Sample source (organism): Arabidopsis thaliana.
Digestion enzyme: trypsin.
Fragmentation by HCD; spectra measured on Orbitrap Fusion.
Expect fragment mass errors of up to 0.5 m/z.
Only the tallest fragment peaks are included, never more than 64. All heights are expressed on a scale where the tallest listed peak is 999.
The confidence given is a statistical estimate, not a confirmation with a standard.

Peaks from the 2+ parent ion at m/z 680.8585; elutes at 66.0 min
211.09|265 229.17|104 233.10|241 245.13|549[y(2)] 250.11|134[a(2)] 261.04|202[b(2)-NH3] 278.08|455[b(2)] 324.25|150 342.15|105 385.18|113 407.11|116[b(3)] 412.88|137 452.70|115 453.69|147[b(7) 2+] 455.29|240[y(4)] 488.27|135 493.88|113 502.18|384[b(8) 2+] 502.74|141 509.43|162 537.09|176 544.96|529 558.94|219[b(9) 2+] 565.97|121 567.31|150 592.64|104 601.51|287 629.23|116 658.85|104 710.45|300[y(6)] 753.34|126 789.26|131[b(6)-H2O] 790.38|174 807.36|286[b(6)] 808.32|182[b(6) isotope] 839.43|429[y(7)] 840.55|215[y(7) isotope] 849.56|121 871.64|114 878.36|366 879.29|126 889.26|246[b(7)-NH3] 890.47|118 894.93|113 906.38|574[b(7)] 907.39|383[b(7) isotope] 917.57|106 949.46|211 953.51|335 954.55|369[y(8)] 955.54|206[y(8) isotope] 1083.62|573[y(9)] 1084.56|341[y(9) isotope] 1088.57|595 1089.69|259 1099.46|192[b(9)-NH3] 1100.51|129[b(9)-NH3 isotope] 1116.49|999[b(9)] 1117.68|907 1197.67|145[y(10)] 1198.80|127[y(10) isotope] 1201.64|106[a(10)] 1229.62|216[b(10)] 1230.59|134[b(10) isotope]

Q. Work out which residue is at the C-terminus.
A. Leucine or isoleucine, written L/I.

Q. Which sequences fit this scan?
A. YNEDERVPLLL
ID confidence: confident, 99%

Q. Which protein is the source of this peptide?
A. E3 ubiquitin-protein ligase KEG (KEG, Q9FY48), residues 17 to 27 (other genes whose proteins hold it: 3).